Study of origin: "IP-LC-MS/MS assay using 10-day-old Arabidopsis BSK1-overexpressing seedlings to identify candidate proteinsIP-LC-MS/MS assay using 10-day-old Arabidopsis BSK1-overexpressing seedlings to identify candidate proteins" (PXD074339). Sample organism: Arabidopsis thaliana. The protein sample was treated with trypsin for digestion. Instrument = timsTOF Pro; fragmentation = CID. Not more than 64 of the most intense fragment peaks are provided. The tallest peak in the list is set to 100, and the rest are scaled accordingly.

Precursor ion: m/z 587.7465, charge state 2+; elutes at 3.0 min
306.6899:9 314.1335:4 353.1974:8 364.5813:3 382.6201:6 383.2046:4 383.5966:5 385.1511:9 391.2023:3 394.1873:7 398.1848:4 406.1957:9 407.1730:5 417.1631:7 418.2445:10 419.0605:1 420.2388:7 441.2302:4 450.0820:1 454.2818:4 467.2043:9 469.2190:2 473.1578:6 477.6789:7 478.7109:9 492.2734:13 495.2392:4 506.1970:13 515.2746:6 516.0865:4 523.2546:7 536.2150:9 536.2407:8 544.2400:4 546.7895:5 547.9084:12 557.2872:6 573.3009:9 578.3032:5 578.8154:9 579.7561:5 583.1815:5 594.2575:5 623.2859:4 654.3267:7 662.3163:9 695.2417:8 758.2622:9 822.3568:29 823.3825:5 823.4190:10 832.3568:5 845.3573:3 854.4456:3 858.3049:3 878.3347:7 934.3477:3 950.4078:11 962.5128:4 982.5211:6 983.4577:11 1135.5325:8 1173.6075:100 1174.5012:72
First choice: SHQC(cam)EDTAAR
Confidence: 0.90
Mods: carbamidomethylation on C4 | Formula: C44H71N17O19S | Explained intensity: 23% | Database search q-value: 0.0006 | Neutral mass: 1173.478 Da | Residues whose order the peaks leave open: E5-D6, A8-R10
Fragment ions: y4 418.2445, y6 662.3163, y7 822.3568, y8 950.4078, y9(2+) 544.2400, b7 858.3049, precursor 1174.5012